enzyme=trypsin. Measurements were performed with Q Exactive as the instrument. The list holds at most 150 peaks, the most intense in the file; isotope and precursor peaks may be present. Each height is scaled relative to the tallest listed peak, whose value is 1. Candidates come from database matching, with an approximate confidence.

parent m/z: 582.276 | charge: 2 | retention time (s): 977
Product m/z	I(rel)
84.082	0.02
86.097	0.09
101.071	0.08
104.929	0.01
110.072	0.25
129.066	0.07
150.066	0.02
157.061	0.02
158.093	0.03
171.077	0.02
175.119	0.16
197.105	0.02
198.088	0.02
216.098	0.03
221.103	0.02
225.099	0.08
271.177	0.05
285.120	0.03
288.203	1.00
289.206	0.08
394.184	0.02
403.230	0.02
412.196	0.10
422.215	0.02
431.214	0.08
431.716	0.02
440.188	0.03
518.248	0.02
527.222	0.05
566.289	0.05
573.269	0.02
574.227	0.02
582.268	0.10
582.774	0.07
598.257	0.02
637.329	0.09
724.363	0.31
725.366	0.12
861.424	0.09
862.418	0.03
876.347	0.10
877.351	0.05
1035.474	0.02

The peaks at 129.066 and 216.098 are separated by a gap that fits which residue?
The spacing comes out at 87.032. That corresponds to serine (S), residue mass 87.032.

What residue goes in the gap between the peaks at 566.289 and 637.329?
A difference of 71.040 is observed; it matches alanine (A), residue mass 71.037.

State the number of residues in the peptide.
The peptide is 11 residues long.

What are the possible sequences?
GASSHSAYDLR (near certain, 99%)

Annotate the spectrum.
175.12 -> y1; 288.20 -> y2; 403.23 -> y3; 566.29 -> y4; 637.33 -> y5; 724.36 -> y6; 861.42 -> y7; 431.21 -> y7(2+); 1035.47 -> y9; 518.25 -> y9(2+); 129.07 -> b2; 216.10 -> b3; 440.19 -> b5; 527.22 -> b6; 598.26 -> b7; 876.35 -> b9; 158.09 -> y1-NH3; 271.18 -> y2-NH3; 422.22 -> y7-H2O(2+); 198.09 -> b3-H2O; 285.12 -> b4-H2O; 101.07 -> a2; 412.20 -> a5; 573.27 -> p-H2O(2+); 197.11 -> internal SH-CO; 225.10 -> internal SH; 86.10 -> immonium L/I; 110.07 -> immonium H; 289.21 -> y2 13C; 431.72 -> y7(2+) 13C; 725.37 -> y6 13C; 877.35 -> b9 13C

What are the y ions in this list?
y1, y2, y3, y4, y5, y6, y7 and y9.

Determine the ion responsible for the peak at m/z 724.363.
m/z: 724.363 | Ion: y6 | Description: the last 6 residues (SAYDLR), charge 1+

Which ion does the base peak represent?
The peak at m/z 288.203 is the ion y2, which here means the last 2 residues (LR), charge 1+.